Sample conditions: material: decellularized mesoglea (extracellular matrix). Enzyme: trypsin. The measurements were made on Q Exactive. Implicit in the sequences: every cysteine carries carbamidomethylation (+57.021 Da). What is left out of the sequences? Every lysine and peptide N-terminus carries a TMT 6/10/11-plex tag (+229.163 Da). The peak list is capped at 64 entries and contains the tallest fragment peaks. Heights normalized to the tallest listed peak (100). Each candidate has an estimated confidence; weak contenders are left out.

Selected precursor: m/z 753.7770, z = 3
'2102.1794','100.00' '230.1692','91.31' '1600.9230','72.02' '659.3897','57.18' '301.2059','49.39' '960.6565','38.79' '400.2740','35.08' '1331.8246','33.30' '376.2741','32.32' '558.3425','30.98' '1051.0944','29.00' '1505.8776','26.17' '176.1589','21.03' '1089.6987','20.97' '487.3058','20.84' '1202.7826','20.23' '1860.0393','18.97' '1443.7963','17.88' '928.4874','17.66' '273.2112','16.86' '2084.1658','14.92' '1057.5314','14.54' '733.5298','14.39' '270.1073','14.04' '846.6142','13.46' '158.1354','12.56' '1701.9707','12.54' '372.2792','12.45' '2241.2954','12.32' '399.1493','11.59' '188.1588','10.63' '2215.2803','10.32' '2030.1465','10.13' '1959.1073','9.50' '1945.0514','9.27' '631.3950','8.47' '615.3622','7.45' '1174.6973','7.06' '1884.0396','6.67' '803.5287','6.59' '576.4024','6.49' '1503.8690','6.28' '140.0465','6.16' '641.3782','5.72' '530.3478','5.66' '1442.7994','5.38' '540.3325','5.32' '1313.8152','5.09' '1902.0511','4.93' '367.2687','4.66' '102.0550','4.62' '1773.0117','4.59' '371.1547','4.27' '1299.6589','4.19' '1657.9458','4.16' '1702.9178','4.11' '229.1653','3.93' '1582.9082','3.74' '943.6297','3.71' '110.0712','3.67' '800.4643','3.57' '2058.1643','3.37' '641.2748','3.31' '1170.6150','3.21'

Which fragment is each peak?
376.2741 = y1 +K, 733.5298 = y2 +K, 367.2687 = y2++, 846.6142 = y3 +L, 960.6565 = y4 +N, 1089.6987 = y5 +E, 1202.7826 = y6 +L, 1331.8246 = y7 +E, 1503.8690 = y9 +GD, 1600.9230 = y10 +P, 1701.9707 = y11 +T, 1773.0117 = y12 +A, 1860.0393 = y13 +S, 1959.1073 = y14 +V, 301.2059 = b1 +A, 400.2740 = b2 +V, 487.3058 = b3 +S, 558.3425 = b4 +A, 659.3897 = b5 +T, 928.4874 = b8 +PGD, 1057.5314 = b9 +E, 1170.6150 = b10 +L, 1299.6589 = b11 +E, 1884.0396 = b14 +NLK, 943.6297 = y4-NH3, 1313.8152 = y7-H2O, 1582.9082 = y10-H2O, 540.3325 = b4-H2O, 641.3782 = b5-H2O, 273.2112 = a1, 372.2792 = a2, 530.3478 = a4, 631.3950 = a5, 270.1073 = internal PGD, 371.1547 = internal TPGD, 399.1493 = internal PGDE, 641.2748 = internal PGDELE, 102.0550 = imm. E, 230.1692 = tag ion

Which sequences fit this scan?
AVSATPGDELENLKK (almost certain)

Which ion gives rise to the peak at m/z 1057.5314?
The annotation at m/z 1057.5314 is b9, which stands for the first 9 residues (AVSATPGDE), charge 1+.

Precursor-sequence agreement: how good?
The error is +0.1 ppm, given a calculated m/z of 753.7770.

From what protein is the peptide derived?
Uncharacterized protein (NEMVEDRAFT_v1g220404, A7T0F6), residues 18 to 32.